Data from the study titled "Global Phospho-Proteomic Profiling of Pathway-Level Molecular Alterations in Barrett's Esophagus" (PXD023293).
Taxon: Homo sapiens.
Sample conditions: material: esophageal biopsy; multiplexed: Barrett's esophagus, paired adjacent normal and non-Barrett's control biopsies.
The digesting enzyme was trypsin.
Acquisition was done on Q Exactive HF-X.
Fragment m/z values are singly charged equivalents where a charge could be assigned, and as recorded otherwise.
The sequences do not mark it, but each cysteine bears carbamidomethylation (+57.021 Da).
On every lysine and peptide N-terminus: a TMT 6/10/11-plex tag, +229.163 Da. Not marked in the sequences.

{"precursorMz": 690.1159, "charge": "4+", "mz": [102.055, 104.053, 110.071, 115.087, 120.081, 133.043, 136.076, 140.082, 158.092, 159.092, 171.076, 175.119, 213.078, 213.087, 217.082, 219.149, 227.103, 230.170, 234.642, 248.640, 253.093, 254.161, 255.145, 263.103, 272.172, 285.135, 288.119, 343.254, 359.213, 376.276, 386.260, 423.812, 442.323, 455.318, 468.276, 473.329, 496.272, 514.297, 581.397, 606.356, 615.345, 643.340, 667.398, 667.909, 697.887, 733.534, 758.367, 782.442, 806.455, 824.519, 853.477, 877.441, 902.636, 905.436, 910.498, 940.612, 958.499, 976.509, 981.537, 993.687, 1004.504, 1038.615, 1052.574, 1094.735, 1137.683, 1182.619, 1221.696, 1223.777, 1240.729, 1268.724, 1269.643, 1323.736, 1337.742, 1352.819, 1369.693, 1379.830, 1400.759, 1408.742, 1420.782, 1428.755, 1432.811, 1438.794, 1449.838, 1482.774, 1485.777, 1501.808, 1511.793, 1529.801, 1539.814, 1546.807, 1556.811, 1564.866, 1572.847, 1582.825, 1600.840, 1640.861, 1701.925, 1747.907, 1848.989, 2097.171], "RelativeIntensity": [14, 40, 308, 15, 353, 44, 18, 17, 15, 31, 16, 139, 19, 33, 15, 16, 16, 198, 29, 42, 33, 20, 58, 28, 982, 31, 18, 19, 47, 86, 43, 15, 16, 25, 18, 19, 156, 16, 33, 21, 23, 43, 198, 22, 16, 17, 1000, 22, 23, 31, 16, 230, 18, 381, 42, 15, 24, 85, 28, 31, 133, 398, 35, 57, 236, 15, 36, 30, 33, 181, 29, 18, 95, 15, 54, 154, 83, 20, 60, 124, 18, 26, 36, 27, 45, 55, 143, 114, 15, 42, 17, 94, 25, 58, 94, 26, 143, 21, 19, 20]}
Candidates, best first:
#1 EHFDFVLTSEAAGWPKPDPR, 0.99
Modifications: only the fixed ones | Calculated mass: 2756.4328 Da | Error: +0.6 ppm | Share of listed intensity explained: 57% | Cleavages seen: 11 of 19 | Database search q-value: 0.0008 | Source protein: Haloacid dehalogenase-like hydrolase domain-containing protein 3 (HDHD3, Q9BSH5) | Residues: 152-171 | Taxon: Homo sapiens | Precursor neutral mass: 2756.434 Da | Stretches of unproven order: S9-E10, A11-D18
Fragment ions: 175.119 = y1, 272.172 = y2, 1323.736 = y10, 1539.814 = y12, 1640.861 = y13, 359.213 = b1, 496.272 = b2, 248.640 = b2 2+, 643.340 = b3, 758.367 = b4, 905.436 = b5, 1004.504 = b6, 158.092 = y1-NH3, 254.161 = y2-H2O, 255.145 = y2-NH3, 468.276 = a2, 615.345 = a3, 877.441 = a5, 976.509 = a6, 213.087 = internal-PD, 217.082 = internal-SE, 263.103 = internal-FD, 285.135 = internal-HF, 288.119 = internal-SEA, 455.318 = internal-PK, 667.398 = internal-PKPD, 102.055 = imm E, 110.071 = imm H, 120.081 = imm F, 159.092 = imm W, 230.170 = cleaved tag